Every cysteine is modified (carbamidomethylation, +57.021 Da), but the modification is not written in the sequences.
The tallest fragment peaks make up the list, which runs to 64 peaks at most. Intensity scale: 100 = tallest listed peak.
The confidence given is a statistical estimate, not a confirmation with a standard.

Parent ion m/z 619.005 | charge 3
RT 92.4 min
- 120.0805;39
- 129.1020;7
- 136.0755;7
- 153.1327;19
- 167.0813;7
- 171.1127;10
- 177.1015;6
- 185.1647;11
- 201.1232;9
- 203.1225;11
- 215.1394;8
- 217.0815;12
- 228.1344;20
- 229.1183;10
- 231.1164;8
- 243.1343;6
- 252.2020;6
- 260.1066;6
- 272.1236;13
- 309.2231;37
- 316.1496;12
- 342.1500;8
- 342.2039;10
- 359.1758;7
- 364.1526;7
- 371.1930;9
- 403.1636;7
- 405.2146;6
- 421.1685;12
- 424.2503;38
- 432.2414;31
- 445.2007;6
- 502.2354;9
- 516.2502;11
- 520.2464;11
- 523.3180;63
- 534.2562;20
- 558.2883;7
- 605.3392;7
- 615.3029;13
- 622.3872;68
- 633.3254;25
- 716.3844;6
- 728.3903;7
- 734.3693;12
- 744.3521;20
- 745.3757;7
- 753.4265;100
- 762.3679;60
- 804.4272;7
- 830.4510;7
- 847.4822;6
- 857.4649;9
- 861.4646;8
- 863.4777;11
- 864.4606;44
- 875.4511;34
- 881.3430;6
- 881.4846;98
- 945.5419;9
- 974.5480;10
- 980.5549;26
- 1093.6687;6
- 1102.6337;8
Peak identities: y7 753.4265 | y8 881.4846 | y6 622.3872 | y5 523.3180 | b7 762.3679 | y8-NH3 864.4606 | imm F 120.0805 | y4 424.2503 | y3 309.2231 | b8 875.4511 | y8-H2O++ 432.2414 | y9 980.5549 | b6 633.3254 | b5 534.2562 | int VQ 228.1344 | b7-H2O 744.3521 | y1 153.1327 | int VDG 272.1236 | int GFSE 421.1685 | int SE 217.0815 | a7 734.3693 | int SEV 316.1496 | int MV-CO 203.1225 | y8-H2O 863.4777 | b5-H2O 516.2502 | b2 171.1127 | int VEL 342.2039 | int EV 229.1183 | int EV-CO 201.1232 | int VVDG 371.1930 | int EL-CO 215.1394 | int MV 231.1164 | int VQM 359.1758 | a6 605.3392 | int FSE 364.1526 | int QM 260.1066 | int EL 243.1343 | y2 252.2020 | b4 405.2146
Proposed sequence: LGFSEVELVQMVVDGVK[+6.0201]
Est. probability: 0.99
PTMs: a heavy SILAC label on K17
Chemical formula: C77[13C]6H137N19O26S
Calculated mass: 1853.9904 Da
Explained intensity: 83%
Observed mass: 1853.993 Da
Residues whose order the peaks leave open: L1-G2, F3-S4

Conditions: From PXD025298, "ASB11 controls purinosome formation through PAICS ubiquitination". The biological material was derived from Homo sapiens. Experimental condition: material: kidney cells; treatment: proteasome inhibitor MG132; dose: 1 mM; time: 16 hours; medium: SILAC DMEM with 10% dialyzed fetal bovine serum; extract: K-ε-GG ubiquitin remnant peptide enrichment; method: SILAC (heavy Arg10/Lys6 vs light), Orbitrap Elite; silac mix: ASB11 overexpression (heavy) vs empty vector (light). The protein sample was treated with trypsin for digestion. Fragmentation by HCD.